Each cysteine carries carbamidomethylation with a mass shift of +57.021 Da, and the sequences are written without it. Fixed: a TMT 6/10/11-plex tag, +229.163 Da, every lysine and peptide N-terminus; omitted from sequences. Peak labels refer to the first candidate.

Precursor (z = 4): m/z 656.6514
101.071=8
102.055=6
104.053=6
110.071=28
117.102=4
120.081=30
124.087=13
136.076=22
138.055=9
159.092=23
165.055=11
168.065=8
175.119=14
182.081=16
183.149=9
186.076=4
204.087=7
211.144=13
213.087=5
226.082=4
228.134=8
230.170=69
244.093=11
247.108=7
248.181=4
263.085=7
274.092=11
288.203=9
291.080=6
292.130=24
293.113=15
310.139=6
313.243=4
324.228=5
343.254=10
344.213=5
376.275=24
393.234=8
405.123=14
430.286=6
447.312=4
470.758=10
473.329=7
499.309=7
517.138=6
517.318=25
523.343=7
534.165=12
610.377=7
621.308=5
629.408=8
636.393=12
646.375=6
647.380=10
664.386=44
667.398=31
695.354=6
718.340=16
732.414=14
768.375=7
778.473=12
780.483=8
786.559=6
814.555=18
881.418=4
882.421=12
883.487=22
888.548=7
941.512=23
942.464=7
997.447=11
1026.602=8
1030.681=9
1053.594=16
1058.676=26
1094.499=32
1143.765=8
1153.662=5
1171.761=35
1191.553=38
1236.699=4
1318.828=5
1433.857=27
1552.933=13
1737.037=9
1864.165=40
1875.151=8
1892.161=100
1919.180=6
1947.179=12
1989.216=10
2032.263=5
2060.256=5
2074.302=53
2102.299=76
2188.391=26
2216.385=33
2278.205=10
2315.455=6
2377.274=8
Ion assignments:
182.081,y(1)
310.139,y(2)
343.254,b(1)
814.555,b(3)
1058.676,b(5)
1171.761,b(6)
1318.828,b(7)
1433.857,b(8)
1892.161,b(10)
1989.216,b(11)
2102.299,b(12)
292.130,y(2)-18
293.113,y(2)-17
786.559,a(3)
1030.681,a(5)
1143.765,a(6)
1864.165,a(10)
2074.302,a(12)
324.228,int(PLI)
101.071,Imm-Q
120.081,Imm-F
136.076,Imm-Y
230.170,cleaved tag
Candidate peptides:
1. LNKPFLFDTKPLIVQY, probability 99%
Modifications: only the fixed ones; Chemical formula: C119[13C]12H206N23[15N]3O29; Theoretical neutral mass: 2622.5758 Da; Error: +0.3 ppm; Explained intensity: 41%; Backbone bonds with an ion: 11 of 15; Protein: Calnexin (CANX, P27824); Residues: 135-150; Observed mass: 2622.576 Da; Termini: one end was not made by the enzyme

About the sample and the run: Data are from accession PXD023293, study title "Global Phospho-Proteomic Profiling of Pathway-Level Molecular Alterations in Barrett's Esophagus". The sample derives from Homo sapiens. Pilot study mapping proteome and phosphoproteome changes in Barrett's esophagus lesions versus paired adjacent normal squamous tissue and biopsies from non-Barrett's patients. Two cohorts of ten biopsies each (discovery, deeply fractionated; validation, shallow) were TMT-multiplexed, with phosphopeptide enrichment. Recorded for this sample: material: esophageal biopsy; multiplexed: Barrett's esophagus, paired adjacent normal and non-Barrett's control biopsies. The peptides result from digestion with trypsin. MS instrument: Q Exactive HF-X. Fragment peaks have been charge-reduced to 1+ wherever their charge could be determined.